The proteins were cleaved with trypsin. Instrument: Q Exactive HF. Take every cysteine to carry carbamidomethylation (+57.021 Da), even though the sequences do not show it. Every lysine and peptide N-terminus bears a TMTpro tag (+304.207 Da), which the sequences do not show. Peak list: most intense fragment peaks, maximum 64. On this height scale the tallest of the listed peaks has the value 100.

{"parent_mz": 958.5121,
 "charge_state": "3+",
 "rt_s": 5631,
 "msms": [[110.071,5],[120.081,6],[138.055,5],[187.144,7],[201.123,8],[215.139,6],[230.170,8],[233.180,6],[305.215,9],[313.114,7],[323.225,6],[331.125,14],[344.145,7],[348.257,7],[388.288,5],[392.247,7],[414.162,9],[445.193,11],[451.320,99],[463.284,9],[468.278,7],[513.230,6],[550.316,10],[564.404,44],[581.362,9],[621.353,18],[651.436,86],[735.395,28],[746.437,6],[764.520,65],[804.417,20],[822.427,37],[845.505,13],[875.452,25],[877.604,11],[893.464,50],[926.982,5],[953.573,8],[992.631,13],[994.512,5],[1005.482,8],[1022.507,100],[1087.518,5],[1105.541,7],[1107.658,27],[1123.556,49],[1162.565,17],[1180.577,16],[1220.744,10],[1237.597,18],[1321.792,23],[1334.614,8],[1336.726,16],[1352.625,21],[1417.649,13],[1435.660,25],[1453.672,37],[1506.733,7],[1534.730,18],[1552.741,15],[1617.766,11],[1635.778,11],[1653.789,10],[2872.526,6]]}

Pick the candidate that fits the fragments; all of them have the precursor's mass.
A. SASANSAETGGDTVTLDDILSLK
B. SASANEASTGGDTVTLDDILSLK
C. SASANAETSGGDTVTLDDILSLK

The answer is A, SASANSAETGGDTVTLDDILSLK.

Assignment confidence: 0.99
Annotation: 187.144 TL-CO internal; 201.123 TV internal; 215.139 TL internal; 305.215 cleaved tag; 331.125 TGGD internal; 344.145 LDD internal; 392.247 b1; 445.193 TLDD internal; 451.320 y1; 463.284 b2; 550.316 b3; 564.404 y2; 621.353 b4; 651.436 y3; 735.395 b5; 764.520 y4; 804.417 b6-H2O; 822.427 b6; 875.452 b7-H2O; 877.604 y5; 893.464 b7; 992.631 y6; 994.512 a8; 1005.482 b8-NH3; 1022.507 b8; 1105.541 b9-H2O; 1107.658 y7; 1123.556 b9; 1162.565 b10-H2O; 1180.577 b10; 1220.744 y8; 1237.597 b11; 1321.792 y9; 1334.614 b12-H2O; 1352.625 b12; 1435.660 b13-H2O; 1453.672 b13; 1534.730 b14-H2O; 1552.741 b14; 1635.778 b15-H2O; 1653.789 b15